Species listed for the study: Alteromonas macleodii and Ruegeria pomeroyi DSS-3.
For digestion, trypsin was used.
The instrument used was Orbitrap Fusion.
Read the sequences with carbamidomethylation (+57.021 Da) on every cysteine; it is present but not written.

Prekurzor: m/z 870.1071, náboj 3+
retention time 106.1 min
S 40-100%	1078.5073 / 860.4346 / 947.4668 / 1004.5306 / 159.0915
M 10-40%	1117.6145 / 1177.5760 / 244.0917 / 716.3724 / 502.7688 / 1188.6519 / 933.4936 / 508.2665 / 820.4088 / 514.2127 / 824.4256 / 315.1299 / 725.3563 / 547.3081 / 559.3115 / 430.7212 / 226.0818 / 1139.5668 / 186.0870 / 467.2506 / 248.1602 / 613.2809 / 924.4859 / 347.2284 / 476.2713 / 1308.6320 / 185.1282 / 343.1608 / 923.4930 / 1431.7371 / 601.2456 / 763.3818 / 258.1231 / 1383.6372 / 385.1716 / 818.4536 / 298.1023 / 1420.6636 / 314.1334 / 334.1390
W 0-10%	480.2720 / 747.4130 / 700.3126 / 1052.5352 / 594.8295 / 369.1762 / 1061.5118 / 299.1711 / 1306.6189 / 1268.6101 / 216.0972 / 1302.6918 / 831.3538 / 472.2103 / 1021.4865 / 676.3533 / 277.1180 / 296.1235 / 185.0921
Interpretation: WAIHPSQIALANEVMSPSEAEVTK (secure)
PTMs: none | Chemical formula: C115H182N30O37S | Theoretical neutral mass: 2607.3003 Da | Mass error: -0.3 ppm | Intensity explained: 81% | Backbone bonds with an ion: 18 of 23 | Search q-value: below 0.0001 | Protein's organism: Ruegeria pomeroyi | Order not fixed by the main ion series: W1-A2, I3-H4, P5-Q7, T23-K24
Fragment annotation:
  248.1602 y2
  347.2284 y3
  476.2713 y4
  547.3081 y5
  676.3533 y6
  763.3818 y7
  860.4346 y8
  430.7212 y8^2+
  947.4668 y9
  1078.5073 y10
  1177.5760 y11
  1306.6189 y12
  1420.6636 y13
  258.1231 b2
  508.2665 b4
  820.4088 b7
  933.4936 b8
  467.2506 b8^2+
  1004.5306 b9
  502.7688 b9^2+
  1117.6145 b10
  559.3115 b10^2+
  1188.6519 b11
  594.8295 b11^2+
  1302.6918 b12
  1431.7371 b13
  716.3724 b13^2+
  480.2720 a4
  185.0921 int PS
  185.1282 int AI
  186.0870 int AN
  216.0972 int SQ
  226.0818 int NE-H2O
  244.0917 int NE
  296.1235 int PSE-H2O
  299.1711 int LAN
  314.1334 int PSE
  315.1299 int ANE
  343.1608 int NEV
  385.1716 int PSEA
  514.2127 int PSEAE
  613.2809 int PSEAEV
  159.0915 immonium W